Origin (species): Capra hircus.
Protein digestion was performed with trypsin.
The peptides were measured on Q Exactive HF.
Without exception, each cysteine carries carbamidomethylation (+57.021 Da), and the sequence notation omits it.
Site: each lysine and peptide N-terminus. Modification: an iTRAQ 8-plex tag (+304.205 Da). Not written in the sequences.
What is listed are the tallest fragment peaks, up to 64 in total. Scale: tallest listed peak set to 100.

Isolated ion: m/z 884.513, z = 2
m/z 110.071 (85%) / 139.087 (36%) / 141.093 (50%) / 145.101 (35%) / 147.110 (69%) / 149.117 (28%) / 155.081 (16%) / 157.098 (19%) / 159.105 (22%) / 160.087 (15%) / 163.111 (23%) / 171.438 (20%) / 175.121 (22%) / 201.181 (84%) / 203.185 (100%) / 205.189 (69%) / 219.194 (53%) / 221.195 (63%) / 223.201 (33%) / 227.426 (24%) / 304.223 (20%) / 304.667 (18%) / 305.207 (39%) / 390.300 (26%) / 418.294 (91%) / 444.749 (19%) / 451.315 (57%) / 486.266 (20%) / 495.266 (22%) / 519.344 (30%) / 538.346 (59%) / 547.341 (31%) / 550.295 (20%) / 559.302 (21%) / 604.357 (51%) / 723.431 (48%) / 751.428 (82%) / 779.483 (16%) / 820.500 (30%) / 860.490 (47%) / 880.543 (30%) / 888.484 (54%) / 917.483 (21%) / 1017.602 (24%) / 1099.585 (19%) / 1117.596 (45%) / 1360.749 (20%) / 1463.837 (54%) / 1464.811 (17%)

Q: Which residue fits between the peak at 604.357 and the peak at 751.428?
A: Difference 147.071, in line with phenylalanine (F) (residue mass 147.068).

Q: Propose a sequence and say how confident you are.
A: LEGFHTQISK (99%)

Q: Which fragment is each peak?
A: [(451.315, "y1"), (538.346, "y2"), (779.483, "y4"), (880.543, "y5"), (1017.602, "y6"), (418.294, "b1"), (547.341, "b2"), (604.357, "b3"), (751.428, "b4"), (888.484, "b5"), (444.749, "b5++"), (495.266, "b6++"), (1117.596, "b7"), (559.302, "b7++"), (486.266, "b6-H2O++"), (1099.585, "b7-H2O"), (550.295, "b7-H2O++"), (390.300, "a1"), (519.344, "a2"), (723.431, "a4"), (860.490, "a5"), (110.071, "immonium H")]